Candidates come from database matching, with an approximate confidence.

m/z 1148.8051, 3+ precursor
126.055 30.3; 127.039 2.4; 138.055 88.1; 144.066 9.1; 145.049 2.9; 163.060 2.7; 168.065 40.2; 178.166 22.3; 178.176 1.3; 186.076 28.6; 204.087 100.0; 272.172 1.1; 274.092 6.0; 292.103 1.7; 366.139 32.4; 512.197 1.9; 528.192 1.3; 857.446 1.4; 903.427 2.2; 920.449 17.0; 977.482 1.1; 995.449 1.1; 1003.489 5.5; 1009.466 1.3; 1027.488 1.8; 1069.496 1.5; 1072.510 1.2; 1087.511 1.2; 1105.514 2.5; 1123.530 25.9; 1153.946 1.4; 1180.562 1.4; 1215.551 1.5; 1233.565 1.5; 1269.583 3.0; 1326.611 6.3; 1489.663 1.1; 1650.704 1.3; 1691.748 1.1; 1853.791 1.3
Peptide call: no confident match
Measured neutral mass: 3443.393 Da

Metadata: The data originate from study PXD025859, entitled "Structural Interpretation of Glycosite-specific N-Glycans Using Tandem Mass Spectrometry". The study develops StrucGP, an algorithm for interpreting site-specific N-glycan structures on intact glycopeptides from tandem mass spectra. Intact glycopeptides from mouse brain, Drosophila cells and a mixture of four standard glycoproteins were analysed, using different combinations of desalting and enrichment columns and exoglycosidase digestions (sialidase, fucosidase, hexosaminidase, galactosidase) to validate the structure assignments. Recorded for this sample: organism: Mus musculus; material: brain; treatment: untreated; extract: C18 desalting, MAX then HILIC glycopeptide enrichment. Proteolysis was carried out with trypsin. Instrument: Orbitrap Fusion Lumos (fragmentation by HCD).